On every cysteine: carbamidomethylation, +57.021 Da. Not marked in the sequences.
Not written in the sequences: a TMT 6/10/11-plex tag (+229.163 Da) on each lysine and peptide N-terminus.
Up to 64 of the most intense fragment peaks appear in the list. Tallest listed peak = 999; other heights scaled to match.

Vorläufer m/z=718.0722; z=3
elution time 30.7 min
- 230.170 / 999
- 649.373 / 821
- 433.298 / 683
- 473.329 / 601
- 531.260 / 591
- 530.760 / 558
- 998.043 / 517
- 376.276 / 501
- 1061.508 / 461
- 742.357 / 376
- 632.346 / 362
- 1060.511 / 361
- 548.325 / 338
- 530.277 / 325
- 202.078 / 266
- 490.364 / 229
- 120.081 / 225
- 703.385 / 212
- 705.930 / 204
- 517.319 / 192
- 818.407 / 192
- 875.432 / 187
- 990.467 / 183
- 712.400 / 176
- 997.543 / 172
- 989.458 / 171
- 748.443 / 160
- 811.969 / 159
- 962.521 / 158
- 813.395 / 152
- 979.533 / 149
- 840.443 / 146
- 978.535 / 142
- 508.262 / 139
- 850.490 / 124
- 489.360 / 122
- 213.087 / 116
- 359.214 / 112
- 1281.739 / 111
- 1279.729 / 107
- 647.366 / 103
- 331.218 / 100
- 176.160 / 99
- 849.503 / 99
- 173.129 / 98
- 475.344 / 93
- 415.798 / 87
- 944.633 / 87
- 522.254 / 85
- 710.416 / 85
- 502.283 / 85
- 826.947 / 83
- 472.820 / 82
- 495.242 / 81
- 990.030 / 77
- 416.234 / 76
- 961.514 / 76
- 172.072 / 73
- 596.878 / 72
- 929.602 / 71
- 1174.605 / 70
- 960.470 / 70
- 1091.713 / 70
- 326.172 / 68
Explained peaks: y1 +K at 376.28 | y2 +P at 473.33 | y3++ +K at 415.80 | y4 +N at 944.63 | y4++ at 472.82 | y6++ +TF at 596.88 | y8++ +AF at 705.93 | y10++ +PD at 811.97 | b1 +E at 359.21 | b2 +G at 416.23 | b3 +N at 530.28 | b5 +PD at 742.36 | b6 +A at 813.40 | b7 +F at 960.47 | b8 +T at 1061.51 | b11++ +FNK at 840.44 | a1 at 331.22 | a3 at 502.28 | precursor-NH3+++ at 712.40 | imm. F at 120.08 | whole tag at 230.17
Assignment: EGNPDAFTFNKPK
Confidence: 99%
Modifications: only the fixed ones | Formula: C90[13C]12H157N20[15N]3O27 | Theoretical neutral mass: 2151.1933 Da | Mass error: +0.7 ppm | Explained intensity: 37% | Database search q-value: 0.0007 | Precursor neutral mass: 2151.195 Da

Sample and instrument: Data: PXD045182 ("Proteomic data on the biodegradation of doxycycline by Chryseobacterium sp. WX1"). The origin of the sample is Chryseobacterium sp. P567. A doxycycline-degrading bacterium, Chryseobacterium sp. WX1, was studied to understand the molecular basis of doxycycline degradation. Cells were grown in triplicate in degradation medium with or without doxycycline (50 mg/L) for 24 h, and proteomes were compared by TMT-labelled quantitative proteomics, with the pooled TMT sample fractionated into 14 runs. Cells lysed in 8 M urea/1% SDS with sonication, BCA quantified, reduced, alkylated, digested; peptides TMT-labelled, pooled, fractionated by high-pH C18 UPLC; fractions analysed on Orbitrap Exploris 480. The sample: strain: WX1; material: cells; time: 24 h; medium: doxycycline degradation medium. The proteins underwent trypsin digestion. MS/MS on Orbitrap Exploris 480, fragmentation by HCD.